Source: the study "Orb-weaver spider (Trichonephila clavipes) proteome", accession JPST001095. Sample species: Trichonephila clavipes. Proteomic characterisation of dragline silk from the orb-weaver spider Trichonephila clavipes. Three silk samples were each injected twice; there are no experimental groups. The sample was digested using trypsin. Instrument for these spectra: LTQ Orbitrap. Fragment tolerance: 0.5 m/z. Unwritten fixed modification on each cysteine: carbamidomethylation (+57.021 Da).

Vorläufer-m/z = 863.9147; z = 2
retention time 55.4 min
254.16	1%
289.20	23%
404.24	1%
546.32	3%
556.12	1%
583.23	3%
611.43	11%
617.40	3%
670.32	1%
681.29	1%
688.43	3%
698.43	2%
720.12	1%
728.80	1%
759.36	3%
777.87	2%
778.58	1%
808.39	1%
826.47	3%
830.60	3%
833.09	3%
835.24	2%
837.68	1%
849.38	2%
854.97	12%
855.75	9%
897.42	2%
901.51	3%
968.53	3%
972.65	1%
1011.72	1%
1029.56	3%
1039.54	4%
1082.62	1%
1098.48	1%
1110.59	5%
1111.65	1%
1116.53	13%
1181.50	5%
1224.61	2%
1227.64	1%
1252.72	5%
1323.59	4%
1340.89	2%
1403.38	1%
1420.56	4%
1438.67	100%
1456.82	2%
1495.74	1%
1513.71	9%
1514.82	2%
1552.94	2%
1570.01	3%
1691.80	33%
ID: GRGPGGESGAAAAAAAADGGR - confident, 99%
Molecular formula: C67H111N27O27 | Theoretical neutral mass: 1725.8143 Da | Precursor error: +0.3 ppm | Bonds covered: 14 of 20 | Residues the ladder does not order: G1-R2, P4-E7, G9-A10
Fragment assignments: b3-NH3 = 254.16 | y3 = 289.20 | y4 = 404.24 | y6 = 546.32 | a7 = 583.23 | b7 = 611.43 | y7 = 617.40 | y8 = 688.43 | y9 = 759.36 | b10-H2O = 808.39 | b10 = 826.47 | y10 = 830.60 | parent-H2O^2+ = 854.97 | b11 = 897.42 | y11 = 901.51 | b12 = 968.53 | y13 = 1029.56 | b13 = 1039.54 | b14 = 1110.59 | b14 M+1 = 1111.65 | y14 = 1116.53 | b15 = 1181.50 | y15-H2O = 1227.64 | b16 = 1252.72 | b17 = 1323.59 | b18-H2O = 1420.56 | b18 = 1438.67 | y18 = 1456.82 | y19 = 1513.71 | y19 M+1 = 1514.82 | b20 = 1552.94